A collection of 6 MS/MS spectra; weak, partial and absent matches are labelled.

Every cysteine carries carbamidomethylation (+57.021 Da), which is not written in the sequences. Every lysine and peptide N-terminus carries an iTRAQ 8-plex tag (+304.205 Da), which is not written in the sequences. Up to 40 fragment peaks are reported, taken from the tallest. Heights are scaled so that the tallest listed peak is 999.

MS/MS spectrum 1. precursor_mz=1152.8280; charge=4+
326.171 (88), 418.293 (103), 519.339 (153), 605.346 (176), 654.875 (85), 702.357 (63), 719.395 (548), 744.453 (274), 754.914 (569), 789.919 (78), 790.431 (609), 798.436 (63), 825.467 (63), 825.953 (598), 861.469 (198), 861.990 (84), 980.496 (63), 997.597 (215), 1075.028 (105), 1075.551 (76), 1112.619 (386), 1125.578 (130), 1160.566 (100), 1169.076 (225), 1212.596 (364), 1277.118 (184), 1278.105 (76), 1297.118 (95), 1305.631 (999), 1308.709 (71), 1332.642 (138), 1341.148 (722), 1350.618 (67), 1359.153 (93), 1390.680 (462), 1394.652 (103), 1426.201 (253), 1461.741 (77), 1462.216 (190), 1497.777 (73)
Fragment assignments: no assignments
Candidate: unknown

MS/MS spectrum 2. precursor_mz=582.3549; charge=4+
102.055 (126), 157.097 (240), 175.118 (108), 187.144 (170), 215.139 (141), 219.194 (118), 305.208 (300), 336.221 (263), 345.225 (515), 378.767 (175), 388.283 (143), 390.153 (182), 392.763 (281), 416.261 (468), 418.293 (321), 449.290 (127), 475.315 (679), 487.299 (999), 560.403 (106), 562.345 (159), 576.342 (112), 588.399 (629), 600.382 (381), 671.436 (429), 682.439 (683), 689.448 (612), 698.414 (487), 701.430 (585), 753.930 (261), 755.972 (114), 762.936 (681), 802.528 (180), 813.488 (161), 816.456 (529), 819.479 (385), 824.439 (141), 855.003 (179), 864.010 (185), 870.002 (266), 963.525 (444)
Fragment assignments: 175.118 y1; 187.144 internal-LT-CO; 215.139 internal-LT; 345.225 y3; 416.261 y4; 418.293 b1; 475.315 b2; 487.299 y5; 560.403 a3; 588.399 b3; 600.382 y6; 671.436 b4-H2O; 689.448 b4; 698.414 y10²⁺; 701.430 y7; 753.930 y11-NH3²⁺; 802.528 b5; 816.456 y8; 855.003 b10-NH3²⁺; 963.525 y9
Candidate: LGLTLQKFDTLAAGIR via the M+1 peak, probability 90%
Modifications: only the fixed ones

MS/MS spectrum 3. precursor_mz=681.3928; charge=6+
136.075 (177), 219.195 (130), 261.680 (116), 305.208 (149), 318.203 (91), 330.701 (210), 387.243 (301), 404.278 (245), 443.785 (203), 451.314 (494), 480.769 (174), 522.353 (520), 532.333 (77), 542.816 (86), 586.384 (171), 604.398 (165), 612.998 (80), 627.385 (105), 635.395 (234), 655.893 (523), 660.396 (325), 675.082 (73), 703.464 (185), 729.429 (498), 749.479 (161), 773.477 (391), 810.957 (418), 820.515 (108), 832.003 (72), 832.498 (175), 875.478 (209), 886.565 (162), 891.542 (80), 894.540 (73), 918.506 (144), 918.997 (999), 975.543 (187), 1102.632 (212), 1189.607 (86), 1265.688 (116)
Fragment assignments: 261.680 y2²⁺; 404.278 b1; 451.314 y1; 522.353 y2; 586.384 b3-H2O; 604.398 b3; 703.464 b4; 749.479 y5; 810.957 y14²⁺; 820.515 y6; 832.003 b10²⁺; 891.542 y7
Candidate: VISVPDSEVKPIFGICLGNQLM[+15.9949]GIAAGGIAK, probability 90%
Modifications: oxidation on M22
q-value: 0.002
From protein: Carbamoyl phosphate synthase arginine-specific large chain (PHATRDRAFT_24195, B7GEG8)

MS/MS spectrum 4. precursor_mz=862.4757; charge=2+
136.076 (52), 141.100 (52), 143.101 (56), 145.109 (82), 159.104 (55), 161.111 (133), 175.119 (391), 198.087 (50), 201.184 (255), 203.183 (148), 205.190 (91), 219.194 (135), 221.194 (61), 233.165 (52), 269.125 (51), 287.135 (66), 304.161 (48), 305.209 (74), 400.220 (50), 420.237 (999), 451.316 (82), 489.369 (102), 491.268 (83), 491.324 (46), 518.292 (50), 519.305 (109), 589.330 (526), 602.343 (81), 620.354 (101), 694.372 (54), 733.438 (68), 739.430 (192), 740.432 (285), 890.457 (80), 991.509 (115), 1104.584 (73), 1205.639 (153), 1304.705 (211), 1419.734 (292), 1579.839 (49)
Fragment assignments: no assignments
Candidate: no confident match

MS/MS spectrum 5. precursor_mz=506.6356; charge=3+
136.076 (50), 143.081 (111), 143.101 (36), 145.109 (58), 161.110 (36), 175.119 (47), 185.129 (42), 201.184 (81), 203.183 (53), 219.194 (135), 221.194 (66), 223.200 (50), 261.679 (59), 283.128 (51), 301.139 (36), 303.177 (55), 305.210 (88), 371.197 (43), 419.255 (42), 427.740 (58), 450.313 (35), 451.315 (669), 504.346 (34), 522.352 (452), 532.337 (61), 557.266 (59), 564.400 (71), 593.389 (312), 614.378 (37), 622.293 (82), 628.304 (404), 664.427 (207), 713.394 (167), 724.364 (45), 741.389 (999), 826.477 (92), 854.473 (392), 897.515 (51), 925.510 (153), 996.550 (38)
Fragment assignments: 143.081 internal-AA; 261.679 y2²⁺; 305.210 intact tag; 451.315 y1; 504.346 y2-H2O; 522.352 y2; 593.389 y3; 664.427 y4
Candidate: SFVESAAAK, probability 30%

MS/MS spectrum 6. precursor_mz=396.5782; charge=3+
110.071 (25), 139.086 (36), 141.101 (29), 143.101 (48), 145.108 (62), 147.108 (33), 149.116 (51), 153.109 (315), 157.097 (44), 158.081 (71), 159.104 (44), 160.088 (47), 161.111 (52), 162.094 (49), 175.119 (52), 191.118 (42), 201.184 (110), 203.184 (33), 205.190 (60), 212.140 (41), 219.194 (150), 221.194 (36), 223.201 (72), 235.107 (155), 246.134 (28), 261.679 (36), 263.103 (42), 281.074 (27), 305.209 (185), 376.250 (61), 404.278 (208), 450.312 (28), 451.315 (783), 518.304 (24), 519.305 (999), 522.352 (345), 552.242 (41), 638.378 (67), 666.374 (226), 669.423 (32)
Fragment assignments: no assignments
Candidate: no reliable match

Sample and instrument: Sample from Phaeodactylum tricornutum. The digest was prepared with trypsin. Instrument | LTQ Orbitrap Velos.